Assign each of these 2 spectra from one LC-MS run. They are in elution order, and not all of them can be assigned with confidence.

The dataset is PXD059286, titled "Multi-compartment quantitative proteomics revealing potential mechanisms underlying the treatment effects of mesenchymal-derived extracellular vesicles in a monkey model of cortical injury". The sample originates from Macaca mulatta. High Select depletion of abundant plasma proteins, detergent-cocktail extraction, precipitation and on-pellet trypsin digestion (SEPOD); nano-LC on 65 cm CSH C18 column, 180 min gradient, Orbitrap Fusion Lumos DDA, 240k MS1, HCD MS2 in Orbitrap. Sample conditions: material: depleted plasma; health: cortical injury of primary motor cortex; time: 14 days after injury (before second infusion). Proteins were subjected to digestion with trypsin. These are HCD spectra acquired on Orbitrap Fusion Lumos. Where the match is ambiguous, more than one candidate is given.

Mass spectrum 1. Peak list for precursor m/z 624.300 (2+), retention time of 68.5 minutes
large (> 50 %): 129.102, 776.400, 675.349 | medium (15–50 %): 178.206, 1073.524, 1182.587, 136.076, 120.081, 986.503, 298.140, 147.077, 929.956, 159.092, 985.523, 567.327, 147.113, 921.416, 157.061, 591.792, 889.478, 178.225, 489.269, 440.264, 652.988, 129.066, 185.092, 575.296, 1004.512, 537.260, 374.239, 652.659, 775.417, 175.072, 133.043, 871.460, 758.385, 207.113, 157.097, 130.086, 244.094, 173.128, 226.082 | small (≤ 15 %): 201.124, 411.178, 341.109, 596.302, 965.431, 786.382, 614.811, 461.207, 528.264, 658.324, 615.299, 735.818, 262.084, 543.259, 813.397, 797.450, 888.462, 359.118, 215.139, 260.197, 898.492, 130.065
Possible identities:
#1 SSS(-18.01)DLTWDNLK [favoured]
#2 SSSD(-18.01)LTWDNLK [outside chance]
The doubt is over which residue is modified.
Assignments, taking the likeliest candidate: 129.10: y1-H2O | 130.09: y1-NH3 | 147.08: a2 | 147.11: y1 | 157.06: b2-H2O | 159.09: imm(W) | 175.07: b2 | 215.14: LT internal | 226.08: b3-H2O | 244.09: b3 | 260.20: y2 | 298.14: S(-18.01)DL internal | 341.11: b4-H2O | 359.12: b4 | 374.24: y3 | 489.27: y4 | 528.26: y9-H2O²⁺ | 537.26: y9²⁺ | 615.30: p-H2O²⁺ | 658.32: y5-NH3 | 675.35: y5 | 758.39: y6-H2O | 776.40: y6 | 871.46: y7-H2O | 889.48: y7 | 986.50: y8-H2O | 1004.51: y8 | 1073.52: y9

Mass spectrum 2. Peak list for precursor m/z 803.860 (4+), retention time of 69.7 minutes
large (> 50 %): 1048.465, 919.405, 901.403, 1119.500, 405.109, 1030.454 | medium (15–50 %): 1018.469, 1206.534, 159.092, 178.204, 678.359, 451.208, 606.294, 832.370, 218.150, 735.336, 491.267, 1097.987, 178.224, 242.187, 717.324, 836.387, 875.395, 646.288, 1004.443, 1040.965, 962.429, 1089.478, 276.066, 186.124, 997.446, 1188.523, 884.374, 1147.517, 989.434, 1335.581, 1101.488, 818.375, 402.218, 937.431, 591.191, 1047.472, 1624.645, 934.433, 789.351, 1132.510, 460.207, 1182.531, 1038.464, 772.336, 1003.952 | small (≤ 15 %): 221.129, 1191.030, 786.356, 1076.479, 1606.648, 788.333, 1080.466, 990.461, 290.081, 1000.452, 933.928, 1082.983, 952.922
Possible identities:
#1 LKC(+57.02)DEWSVNSAGKIEC(+57.02)ESAE(-18.01)TTEDC(+57.02)IAK [probable]
Cleavages seen: 19 of 27
Assignments: 159.09: imm(W) | 186.12: GK internal | 218.15: y2 | 242.19: b2 | 276.07: C(+57.02)D internal | 290.08: EC(+57.02) internal | 402.22: b3 | 405.11: C(+57.02)DE internal | 460.21: b7²⁺ | 491.27: y4 | 591.19: C(+57.02)DEW internal | 606.29: y5 | 646.29: b5 | 717.32: y6-H2O | 735.34: y6 | 818.38: y7-H2O | 832.37: b6 | 836.39: y7 | 919.41: b7 | 937.43: y8 | 952.92: y17-H2O²⁺ | 997.45: y18²⁺ | 1000.45: b8-H2O | 1003.95: b17²⁺ | 1018.47: b8 | 1030.45: y9-H2O | 1038.46: b18-H2O²⁺ | 1040.97: y19²⁺ | 1047.47: b18²⁺ | 1048.47: y9 | 1082.98: b19²⁺ | 1089.48: y20-NH3²⁺ | 1097.99: y20²⁺ | 1101.49: y10-H2O | 1119.50: y10 | 1132.51: b9 | 1147.52: y21²⁺ | 1182.53: y22-NH3²⁺ | 1188.52: y11-H2O | 1191.03: y22²⁺ | 1206.53: y11 | 1335.58: y12 | 1606.65: y14-H2O | 1624.65: y14